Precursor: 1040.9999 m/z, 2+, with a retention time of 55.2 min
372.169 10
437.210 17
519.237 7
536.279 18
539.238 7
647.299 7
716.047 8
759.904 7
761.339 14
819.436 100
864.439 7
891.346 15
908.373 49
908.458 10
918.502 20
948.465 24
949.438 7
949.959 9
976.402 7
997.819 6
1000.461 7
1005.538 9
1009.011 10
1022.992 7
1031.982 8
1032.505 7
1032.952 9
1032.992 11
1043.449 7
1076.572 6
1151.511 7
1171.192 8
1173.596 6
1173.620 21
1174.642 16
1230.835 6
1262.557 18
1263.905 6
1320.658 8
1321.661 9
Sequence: NAWFAGNM(ox)PASVPSVVFDR 0.99
Modified residues: oxidation on M8; Formula: C94H137N25O27S; Monoisotopic mass: 2079.9836 Da; Share of listed intensity explained: 68%; Backbone bonds with an ion: 12 of 18; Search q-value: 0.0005; From protein: 3-ketoacyl-CoA thiolase (NEF87_001314, A0ABY6HRC0); Taxon: Candidatus Lokiarchaeum; Order not fixed by the main ion series: N1-A2, A5-G6, P13-V15, F17-R19
Peak labels:
b3	372.169
y3	437.210
b4	519.237
y4	536.279
b6	647.299
b7	761.339
y7	819.436
b8-17	891.346
b8	908.373
y8	918.502
y17^2+	948.465
y9	1005.538
parent-18^2+	1031.982
parent-17^2+	1032.505
y10	1076.572
y11	1173.620
b12	1262.557
y12	1320.658
y12 iso1	1321.661

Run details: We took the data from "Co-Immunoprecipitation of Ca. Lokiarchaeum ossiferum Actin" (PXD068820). The sample originates from Candidatus Lokiarchaeum ossiferum. The study asks which proteins interact with the archaeal actin homologue (Lokiactin) in the Asgard archaeon Candidatus Lokiarchaeum ossiferum, as part of work on actin-dependent protrusion dynamics and crawling motility. Formaldehyde-crosslinked enrichment cultures were lysed, and Lokiactin complexes were immunoprecipitated with an anti-Lokiactin antibody, with IgG beads as the negative control, in replicate pull-downs. Sample conditions: material: formaldehyde-crosslinked cell lysate; treatment: IgG beads (control); extract: immunoprecipitation, on-bead digest. Peptides were generated by digestion with trypsin. Mass spectrometer: timsTOF HT.